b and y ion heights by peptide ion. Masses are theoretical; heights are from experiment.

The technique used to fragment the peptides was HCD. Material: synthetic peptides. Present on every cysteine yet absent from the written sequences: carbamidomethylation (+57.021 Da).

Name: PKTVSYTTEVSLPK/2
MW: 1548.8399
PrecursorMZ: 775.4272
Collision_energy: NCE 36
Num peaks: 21
147.113 23 y1
226.155 89 b2
244.166 100 y2
327.203 20 b3
357.250 9 y3
426.271 4 b4
444.282 16 y4
543.350 9 y5
653.848 3 b12++
672.393 2 y6
773.440 7 y7
777.414 3 b7
874.488 8 y8
1007.504 7 b9
1037.551 7 y9
1106.573 3 b10
1124.583 21 y10
1193.605 7 b11
1223.652 10 y11
1306.689 3 b12
1324.699 12 y12

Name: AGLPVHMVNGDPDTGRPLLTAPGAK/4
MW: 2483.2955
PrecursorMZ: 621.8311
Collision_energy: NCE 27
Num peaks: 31
129.066 2 b2
147.113 1 y1
242.150 9 b3
372.224 8 y4
443.261 1 y5
465.265 51 y14+++
503.607 1 y15+++
540.830 3 y11++
544.309 2 y6
546.269 4 b11++
575.330 2 b6
591.354 19 y12++
648.867 13 y13++
683.018 18 y20+++
697.394 100 y14++
706.370 3 b7
716.041 2 y21+++
748.392 80 y22+++
754.907 3 y15++
783.418 9 y16++
786.086 6 y23+++
805.093 10 y24+++
805.439 15 b8
840.439 12 y17++
867.530 1 y9
889.973 5 y18++
919.482 1 b9
955.494 6 y19++
976.503 1 b10
1024.023 2 y20++
1091.530 10 b11

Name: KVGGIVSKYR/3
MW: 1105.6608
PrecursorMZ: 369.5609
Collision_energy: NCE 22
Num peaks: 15
175.119 4 y1
233.642 2 y3++
277.158 19 y4++
326.692 17 y5++
338.182 19 y2
342.214 4 b4
383.235 4 y6++
411.745 8 y7++
440.256 100 y8++
455.298 31 b5
466.277 15 y3
489.790 98 y9++
553.309 52 y4
652.378 15 y5
879.505 2 y8

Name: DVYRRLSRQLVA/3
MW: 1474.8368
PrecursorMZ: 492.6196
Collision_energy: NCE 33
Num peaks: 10
189.123 75 y2
215.103 75 b2
345.688 75 b5++
471.796 50 y8++
523.796 100 b8++
631.378 50 y10++
644.368 50 b10++
673.399 75 y6
693.902 25 b11++
786.483 75 y7

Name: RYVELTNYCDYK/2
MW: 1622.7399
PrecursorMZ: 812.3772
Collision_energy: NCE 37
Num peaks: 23
147.113 53 y1
310.176 80 y2
320.172 5 b2
381.711 4 b6++
419.240 9 b3
425.203 13 y3
438.732 1 b7++
548.283 46 b4
585.234 16 y4
661.367 30 b5
748.297 7 y5
762.414 23 b6
862.340 3 y6
876.457 74 b7
963.388 4 y7
1039.521 19 b8
1076.472 1 y8
1199.551 7 b9
1205.514 2 y9
1304.583 1 y10
1314.578 100 b10
1467.646 1 y11
1477.642 3 b11

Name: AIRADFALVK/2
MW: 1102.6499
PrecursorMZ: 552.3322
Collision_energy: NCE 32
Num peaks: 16
147.113 69 y1
185.128 3 b2
246.181 45 y2
337.685 2 b6++
341.230 3 b3
359.265 6 y3
373.203 9 b7++
429.745 4 b8++
430.302 2 y4
527.294 24 b5
577.371 7 y5
674.362 13 b6
745.399 72 b7
763.435 3 y7
858.483 100 b8
957.552 32 b9